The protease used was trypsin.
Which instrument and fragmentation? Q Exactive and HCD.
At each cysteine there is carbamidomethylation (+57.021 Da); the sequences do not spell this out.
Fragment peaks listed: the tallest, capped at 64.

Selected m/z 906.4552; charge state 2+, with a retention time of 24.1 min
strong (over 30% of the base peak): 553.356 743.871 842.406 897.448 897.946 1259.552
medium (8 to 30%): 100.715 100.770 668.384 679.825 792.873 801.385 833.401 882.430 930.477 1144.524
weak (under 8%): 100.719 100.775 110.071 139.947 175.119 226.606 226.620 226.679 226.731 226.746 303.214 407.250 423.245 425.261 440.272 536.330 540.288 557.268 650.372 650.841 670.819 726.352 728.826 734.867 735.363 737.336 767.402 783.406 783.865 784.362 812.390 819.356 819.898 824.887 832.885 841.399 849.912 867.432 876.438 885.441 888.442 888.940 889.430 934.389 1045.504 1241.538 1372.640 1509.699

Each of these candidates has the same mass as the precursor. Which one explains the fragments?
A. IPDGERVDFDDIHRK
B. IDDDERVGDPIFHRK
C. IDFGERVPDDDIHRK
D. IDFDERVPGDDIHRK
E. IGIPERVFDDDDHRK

Best fit: A
Counting the matched b and y ions gives 18 for A, 6 for B, 11 for C, 11 for D and 6 for E.

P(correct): 0.99
Marked peaks:
y12^2: 743.871
parent-NH3^2: 897.946
parent-H2O^2: 897.448
y4: 553.356
b11: 1259.552
y5: 668.384
b10: 1144.524
b8: 882.430
b14^2: 833.401
y7: 930.477
y13^2: 801.385
y13-NH3^2: 792.873
y10^2: 650.841
y12-NH3^2: 735.363
y12-H2O^2: 734.867
y14-NH3^2: 841.399
y14^2: 849.912
y3: 440.272
b12: 1372.640
b13: 1509.699
y8: 1045.504
b14-NH3^2: 824.887
y2: 303.214
y4-NH3: 536.330
Imm-H: 110.071
b7: 767.402
y5-H2O: 650.372
y3-NH3: 423.245
b11-H2O: 1241.538
int. IHR: 407.250
y6: 783.406